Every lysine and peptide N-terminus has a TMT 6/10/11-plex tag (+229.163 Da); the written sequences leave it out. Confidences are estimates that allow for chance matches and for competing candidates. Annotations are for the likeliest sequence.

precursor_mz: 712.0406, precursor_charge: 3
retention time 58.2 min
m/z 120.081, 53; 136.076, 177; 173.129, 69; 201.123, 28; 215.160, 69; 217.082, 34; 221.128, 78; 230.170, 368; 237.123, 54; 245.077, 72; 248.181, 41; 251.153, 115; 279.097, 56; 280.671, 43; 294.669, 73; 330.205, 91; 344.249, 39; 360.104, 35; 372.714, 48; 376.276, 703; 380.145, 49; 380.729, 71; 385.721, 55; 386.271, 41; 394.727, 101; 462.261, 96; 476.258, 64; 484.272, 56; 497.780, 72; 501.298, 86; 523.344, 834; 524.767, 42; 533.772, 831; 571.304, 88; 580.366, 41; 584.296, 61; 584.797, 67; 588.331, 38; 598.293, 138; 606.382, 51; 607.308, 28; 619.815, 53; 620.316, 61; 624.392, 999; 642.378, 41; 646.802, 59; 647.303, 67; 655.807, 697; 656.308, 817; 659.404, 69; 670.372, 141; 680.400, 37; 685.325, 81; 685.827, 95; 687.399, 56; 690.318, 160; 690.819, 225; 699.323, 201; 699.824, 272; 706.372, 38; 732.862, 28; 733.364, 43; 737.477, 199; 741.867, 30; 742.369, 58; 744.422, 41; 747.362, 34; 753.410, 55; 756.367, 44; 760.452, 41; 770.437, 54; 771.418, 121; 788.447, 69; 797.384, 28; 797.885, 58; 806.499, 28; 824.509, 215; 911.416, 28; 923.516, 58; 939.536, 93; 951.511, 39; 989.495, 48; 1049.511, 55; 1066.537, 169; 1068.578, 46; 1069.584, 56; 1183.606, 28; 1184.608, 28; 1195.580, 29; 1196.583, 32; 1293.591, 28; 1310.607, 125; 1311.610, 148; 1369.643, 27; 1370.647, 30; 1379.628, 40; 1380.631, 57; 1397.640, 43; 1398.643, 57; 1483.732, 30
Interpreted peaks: 376.276 y1 +K, 523.344 y2 +F, 624.392 y3 +T, 737.477 y4 +L, 824.509 y5 +S, 939.536 y6 +D, 1068.578 y7 +E, 1183.606 y8 +D, 386.271 b1 +R, 501.298 b2 +D, 251.153 b2 2+, 588.331 b3 +S, 294.669 b3 2+, 687.399 b4 +V, 788.447 b5 +T, 394.727 b5 2+, 951.511 b6 +Y, 476.258 b6 2+, 1066.537 b7 +D, 533.772 b7 2+, 1195.580 b8 +E, 598.293 b8 2+, 1310.607 b9 +D, 655.807 b9 2+, 1397.640 b10 +S, 699.323 b10 2+, 606.382 y3-H2O, 806.499 y5-H2O, 484.272 b2-NH3, 571.304 b3-NH3, 670.372 b4-NH3, 770.437 b5-H2O, 771.418 b5-NH3, 385.721 b5-H2O 2+, 1049.511 b7-NH3, 524.767 b7-H2O 2+, 1293.591 b9-NH3, 646.802 b9-H2O 2+, 1379.628 b10-H2O, 690.318 b10-H2O 2+, 797.384 b12-H2O 2+, 659.404 a4, 760.452 a5, 923.516 a6, 1369.643 a10, 706.372 precursor-NH3 3+, 173.129 internal-VT-CO, 201.123 internal-VT, 217.082 internal-DE-CO, 245.077 internal-DE, 279.097 internal-YD, 360.104 internal-DED, 380.145 internal-TYD, 120.081 F immonium, 136.076 Y immonium, 230.170 whole tag, 647.303 b9-H2O 2+ isotope, 656.308 b9 2+ isotope, 690.819 b10-H2O 2+ isotope, 699.824 b10 2+ isotope, 1069.584 y7 isotope, 1184.608 y8 isotope, 1196.583 b8 isotope, 1311.610 b9 isotope, 1370.647 a10 isotope, 1380.631 b10-H2O isotope, 1398.643 b10 isotope
Assignment: RDSVTYDEDSLTFK (99%)
PTMs: only the fixed ones | Chemical formula: C88[13C]8H150N20[15N]2O32 | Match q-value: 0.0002 | Protein: Titin (sls, Q9I7U4) | Position in protein: 16367-16380 | Order not fixed by the main ion series: none

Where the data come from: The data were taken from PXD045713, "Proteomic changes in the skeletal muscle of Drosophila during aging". Biological source: Drosophila melanogaster. The sample: run type: fraction series; strain: w1118; material: thorax (skeletal muscle), male; mixed conditions: age 1 week and 8 weeks; fraction: 9. Enzymatic digestion was performed using trypsin. The spectra come from Orbitrap Fusion, and fragmentation was by HCD.